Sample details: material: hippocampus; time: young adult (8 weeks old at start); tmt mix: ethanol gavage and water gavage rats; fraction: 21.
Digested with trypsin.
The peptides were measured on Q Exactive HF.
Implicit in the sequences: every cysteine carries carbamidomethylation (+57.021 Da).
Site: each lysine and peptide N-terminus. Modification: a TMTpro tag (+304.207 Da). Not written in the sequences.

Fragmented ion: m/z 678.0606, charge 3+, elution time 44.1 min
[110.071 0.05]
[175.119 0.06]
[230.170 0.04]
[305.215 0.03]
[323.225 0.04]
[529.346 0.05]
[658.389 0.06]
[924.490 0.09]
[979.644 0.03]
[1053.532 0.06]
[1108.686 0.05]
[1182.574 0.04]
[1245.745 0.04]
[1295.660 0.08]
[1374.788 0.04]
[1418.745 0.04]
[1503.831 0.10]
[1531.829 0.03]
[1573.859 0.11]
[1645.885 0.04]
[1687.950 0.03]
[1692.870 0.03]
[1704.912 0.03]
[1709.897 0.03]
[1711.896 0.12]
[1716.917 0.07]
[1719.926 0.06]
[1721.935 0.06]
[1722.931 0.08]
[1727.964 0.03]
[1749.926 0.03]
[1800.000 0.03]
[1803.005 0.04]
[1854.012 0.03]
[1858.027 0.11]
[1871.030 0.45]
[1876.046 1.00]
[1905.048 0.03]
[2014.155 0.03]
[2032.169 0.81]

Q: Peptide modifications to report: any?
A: No, there is none to report.

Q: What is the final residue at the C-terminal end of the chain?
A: R (arginine).

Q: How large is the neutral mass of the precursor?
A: (m/z − 1.00728) × 3 = 2031.160 Da.

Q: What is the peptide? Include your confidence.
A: KLEEHEEALLGR
P(correct): 99%

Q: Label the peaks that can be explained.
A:
| m/z | ion |
|---|---|
| 110.07 | H immonium |
| 175.12 | y1 |
| 305.22 | cleaved tag |
| 529.35 | y5 |
| 658.39 | y6 |
| 924.49 | y8 |
| 979.64 | b3 |
| 1053.53 | y9 |
| 1108.69 | b4 |
| 1182.57 | y10 |
| 1245.75 | b5 |
| 1295.66 | y11 |
| 1374.79 | b6 |
| 1503.83 | b7 |
| 1687.95 | b9 |
| 2032.17 | precursor |

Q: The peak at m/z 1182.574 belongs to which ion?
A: What appears at m/z 1182.574 is y10, namely the last 10 residues (EEHEEALLGR), charge 1+.